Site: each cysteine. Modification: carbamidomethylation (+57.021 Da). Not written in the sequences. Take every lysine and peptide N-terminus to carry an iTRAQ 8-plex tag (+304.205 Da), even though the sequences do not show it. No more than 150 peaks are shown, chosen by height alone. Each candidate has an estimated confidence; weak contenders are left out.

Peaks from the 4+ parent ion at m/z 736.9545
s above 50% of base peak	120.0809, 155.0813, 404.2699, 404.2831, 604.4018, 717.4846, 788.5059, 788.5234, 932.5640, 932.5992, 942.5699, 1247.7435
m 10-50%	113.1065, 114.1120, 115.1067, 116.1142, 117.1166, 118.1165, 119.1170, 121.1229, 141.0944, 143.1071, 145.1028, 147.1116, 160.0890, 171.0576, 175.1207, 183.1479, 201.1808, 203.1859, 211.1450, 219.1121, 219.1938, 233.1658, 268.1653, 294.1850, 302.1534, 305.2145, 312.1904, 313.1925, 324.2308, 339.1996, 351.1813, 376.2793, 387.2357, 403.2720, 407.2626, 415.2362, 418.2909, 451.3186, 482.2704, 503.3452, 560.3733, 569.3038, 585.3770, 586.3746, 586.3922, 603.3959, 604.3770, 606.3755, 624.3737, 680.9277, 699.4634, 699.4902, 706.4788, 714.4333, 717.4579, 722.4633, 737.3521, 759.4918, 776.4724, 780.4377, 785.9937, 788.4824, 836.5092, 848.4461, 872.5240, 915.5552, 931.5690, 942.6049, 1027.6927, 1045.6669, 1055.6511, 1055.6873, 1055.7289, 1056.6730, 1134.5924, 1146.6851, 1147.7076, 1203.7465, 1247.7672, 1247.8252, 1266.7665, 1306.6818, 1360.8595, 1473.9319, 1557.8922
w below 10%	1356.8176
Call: VVTIAPGLFATPLLTTLPEKVR (prob. 0.99)
PTMs: only the fixed ones
Formula: C124[13C]14H234N32[15N]2O35
Mass error: -3.3 ppm
Backbone bonds with an ion: 16 of 21
From protein: 3-hydroxyacyl-CoA dehydrogenase type-2 (Hsd17b10, O08756)
Protein's organism: Mus musculus
Neutral mass: 2943.789 Da
Residues the ladder does not order: P6-G7, F9-A10, P18-E19, K20-V21
What each peak is:
* 175.1207 = y1 +R
* 706.4788 = y3 +KV
* 932.5992 = y5 +PE
* 1045.6669 = y6 +L
* 1247.7672 = y8 +TT
* 624.3737 = y8++
* 1360.8595 = y9 +L
* 680.9277 = y9++
* 1473.9319 = y10 +L
* 785.9937 = y11++ +P
* 836.5092 = y12++ +T
* 404.2831 = b1 +V
* 503.3452 = b2 +V
* 604.4018 = b3 +T
* 717.4846 = b4 +I
* 788.5234 = b5 +A
* 942.6049 = b7 +PG
* 1055.6873 = b8 +L
* 915.5552 = y5-NH3
* 586.3922 = b3-H2O
* 699.4634 = b4-H2O
* 1356.8176 = b11-H2O
* 376.2793 = a1
* 1027.6927 = a8
* 268.1653 = int. PGL
* 294.1850 = int. TPL-H2O
* 312.1904 = int. TPL
* 324.2308 = int. PLL
* 415.2362 = int. PGLF
* 305.2145 = tag ion
* 113.1065 = reporter ion
* 114.1120 = reporter ion
* 115.1067 = reporter ion
* 116.1142 = reporter ion
* 117.1166 = reporter ion
* 118.1165 = reporter ion
* 119.1170 = reporter ion
* 121.1229 = reporter ion
* 313.1925 = int. TPL isotope

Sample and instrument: Organism of origin: Mus musculus. Conditions of this sample: material: cultured fibroblast cells; time: 24 h treatment; medium: DMEM with 10% fetal bovine serum; mixed in run: normal NIH-3T3 and Ras-transformed NIH-3T3 cells treated with vehicle (DMSO), geldanamycin, PU-H71 or pochoxime A. Digestion of the proteins employed trypsin. The measurements were made on TripleTOF 5600.